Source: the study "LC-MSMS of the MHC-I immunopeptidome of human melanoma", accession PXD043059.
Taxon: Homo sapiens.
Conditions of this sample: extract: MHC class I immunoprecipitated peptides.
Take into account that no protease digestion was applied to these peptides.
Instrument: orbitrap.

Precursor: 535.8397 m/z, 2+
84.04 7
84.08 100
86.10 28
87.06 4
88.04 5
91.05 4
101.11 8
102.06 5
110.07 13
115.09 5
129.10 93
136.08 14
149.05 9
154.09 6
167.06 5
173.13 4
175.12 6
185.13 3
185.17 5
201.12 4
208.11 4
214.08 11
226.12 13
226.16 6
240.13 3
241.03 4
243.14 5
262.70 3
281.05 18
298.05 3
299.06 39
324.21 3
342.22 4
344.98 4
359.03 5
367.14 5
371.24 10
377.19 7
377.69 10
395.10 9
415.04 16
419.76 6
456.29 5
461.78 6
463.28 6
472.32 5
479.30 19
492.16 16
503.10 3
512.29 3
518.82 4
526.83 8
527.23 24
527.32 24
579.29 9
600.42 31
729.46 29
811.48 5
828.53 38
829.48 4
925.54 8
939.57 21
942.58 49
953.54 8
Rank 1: KNVEKRALL - 0.99
Formula: C47H87N15O13 | Monoisotopic mass: 1069.6608 Da | Mass error: +3.8 ppm | Matched intensity: 48% | Backbone bonds with an ion: 6 of 8 | Source protein: Coatomer subunit zeta-1 (COPZ1, P61923) | Protein positions: 107-115 | Protein's organism: Homo sapiens | Precursor neutral mass: 1069.665 Da
Labelled peaks:
84.04 → imm(E-H2O)
84.08 → imm(K-NH3)
86.10 → imm(L/I)
87.06 → imm(N)
101.11 → a1
102.06 → imm(E)
226.12 → b2-NH3
243.14 → b2
324.21 → b3-H2O
342.22 → b3
461.78 → b8-NH3 2+
463.28 → y8-NH3 2+
472.32 → y4
526.83 → precursor-H2O 2+
527.32 → precursor-NH3 2+
600.42 → y5
729.46 → y6
828.53 → y7
925.54 → y8-NH3
939.57 → b8
942.58 → y8